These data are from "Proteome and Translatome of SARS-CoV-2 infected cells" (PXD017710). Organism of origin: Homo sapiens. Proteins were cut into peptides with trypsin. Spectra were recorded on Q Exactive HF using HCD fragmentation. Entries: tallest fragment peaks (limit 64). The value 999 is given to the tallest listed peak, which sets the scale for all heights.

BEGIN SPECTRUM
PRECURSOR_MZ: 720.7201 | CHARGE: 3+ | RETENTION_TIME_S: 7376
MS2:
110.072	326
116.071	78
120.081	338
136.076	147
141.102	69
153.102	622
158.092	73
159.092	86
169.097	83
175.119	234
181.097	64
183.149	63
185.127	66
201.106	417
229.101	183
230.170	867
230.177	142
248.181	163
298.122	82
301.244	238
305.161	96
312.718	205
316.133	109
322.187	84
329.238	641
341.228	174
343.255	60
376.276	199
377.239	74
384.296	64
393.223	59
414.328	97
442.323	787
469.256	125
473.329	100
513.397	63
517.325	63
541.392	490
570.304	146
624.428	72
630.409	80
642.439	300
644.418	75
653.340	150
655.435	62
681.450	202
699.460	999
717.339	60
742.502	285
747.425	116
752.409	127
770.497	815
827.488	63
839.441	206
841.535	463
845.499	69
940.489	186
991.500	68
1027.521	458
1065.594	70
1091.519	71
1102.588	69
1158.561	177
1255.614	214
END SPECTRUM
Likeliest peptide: [+229.1629]-VIVTGAAPMSTSVM[+15.9949]TFFR
Match probability: 98%
Next best: -
Mods: a TMT 6/10/11-plex tag on the N-terminus and oxidation on M14
Monoisotopic mass: 2159.1322 Da
Explained intensity: 74%
Source protein: Long-chain-fatty-acid--CoA ligase 5 (ACSL5, Q9ULC5)
Position in protein: 415-432
Taxon: Homo sapiens
Neutral mass: 2159.138 Da
Residues whose order the peaks leave open: P8-M9, S10-V13
Labelled peaks:
y1	175.119
y2	322.187
y3	469.256
y4	570.304
y5	717.339
y9	1091.519
b1	329.238
b2	442.323
b3	541.392
b4	642.439
b5	699.460
b6	770.497
b7	841.535
y1-NH3	158.092
y2-NH3	305.161
y5-CH4SO	653.340
y6-CH4SO	752.409
y7-CH4SO	839.441
y8-CH4SO	940.489
y9-CH4SO	1027.521
y10-CH4SO	1158.561
y11-CH4SO	1255.614
b4-H2O	624.428
b5-H2O	681.450
a1	301.244
a2	414.328
a3	513.397
a6	742.502
int AP-CO	141.102
int AP	169.097
int PM-CO	201.106
int PM	229.101
int PMS-H2O	298.122
int PMS	316.133
imm F	120.081
intact tag	230.170